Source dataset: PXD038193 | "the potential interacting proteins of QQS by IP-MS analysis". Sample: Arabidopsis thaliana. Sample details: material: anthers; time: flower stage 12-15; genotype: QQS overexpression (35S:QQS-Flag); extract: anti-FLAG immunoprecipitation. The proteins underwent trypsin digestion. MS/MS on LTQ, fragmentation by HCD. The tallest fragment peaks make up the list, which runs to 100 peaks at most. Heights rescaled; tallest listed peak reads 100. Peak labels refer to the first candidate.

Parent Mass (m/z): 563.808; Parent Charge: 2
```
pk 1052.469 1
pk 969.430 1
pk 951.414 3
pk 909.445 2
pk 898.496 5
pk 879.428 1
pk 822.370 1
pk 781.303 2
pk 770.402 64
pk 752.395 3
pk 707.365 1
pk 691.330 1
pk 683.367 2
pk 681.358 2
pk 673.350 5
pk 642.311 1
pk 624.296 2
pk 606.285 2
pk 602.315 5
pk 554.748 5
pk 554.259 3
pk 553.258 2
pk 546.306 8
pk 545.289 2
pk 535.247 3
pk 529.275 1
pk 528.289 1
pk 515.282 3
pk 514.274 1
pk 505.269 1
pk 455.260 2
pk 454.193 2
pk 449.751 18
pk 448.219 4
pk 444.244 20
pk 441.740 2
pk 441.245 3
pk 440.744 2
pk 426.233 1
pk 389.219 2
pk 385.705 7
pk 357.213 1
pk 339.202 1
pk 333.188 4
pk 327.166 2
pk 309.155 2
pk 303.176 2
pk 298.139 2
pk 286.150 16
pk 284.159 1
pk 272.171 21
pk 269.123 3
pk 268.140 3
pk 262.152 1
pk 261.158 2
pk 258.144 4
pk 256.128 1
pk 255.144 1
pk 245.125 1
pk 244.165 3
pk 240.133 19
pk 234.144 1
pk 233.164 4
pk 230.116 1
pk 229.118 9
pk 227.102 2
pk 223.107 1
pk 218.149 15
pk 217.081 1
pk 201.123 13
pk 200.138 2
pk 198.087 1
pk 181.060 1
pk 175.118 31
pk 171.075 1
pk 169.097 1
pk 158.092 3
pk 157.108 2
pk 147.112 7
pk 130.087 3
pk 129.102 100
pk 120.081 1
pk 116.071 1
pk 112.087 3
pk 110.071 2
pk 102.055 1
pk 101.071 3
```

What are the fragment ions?
y1 +K at 147.112 | y2 +A at 218.149 | y4 +PE at 444.244 | y5 +A at 515.282 | y5(2+) at 258.144 | y6 +S at 602.315 | y7 +A at 673.350 | y8 +P at 770.402 | y8(2+) at 385.705 | y9 +K at 898.496 | y9(2+) at 449.751 | y10(2+) +E at 514.274 | b2 +VE at 229.118 | b3 +K at 357.213 | b7 at 683.367 | y1-18 at 129.102 | y1-17 at 130.087 | y2-18 at 200.138 | y4-18 at 426.233 | y8-18 at 752.395 | y9-18(2+) at 440.744 | y10-18(2+) at 505.269 | b3-18 at 339.202 | b7-18(2+) at 333.188 | a2 at 201.123 | internal PAS at 256.128 | internal APE at 298.139 | internal PASA at 327.166 | internal PASAPE at 553.258 | Imm-E at 102.055

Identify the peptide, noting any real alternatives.
VEKPASAPEAK
P(correct): 99%

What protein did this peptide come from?
Dihydrolipoyllysine-residue acetyltransferase component 2 of pyruvate dehydrogenase complex, mitochondrial (At3g13930, Q8RWN9), residues 224 to 234; it is shared, with other genes numbering 4.

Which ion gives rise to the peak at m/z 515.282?
m/z 515.282, ion y5, the last 5 residues (APEAK), charge 1+.

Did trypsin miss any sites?
There are none.

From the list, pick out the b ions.
b2, b3 and b7.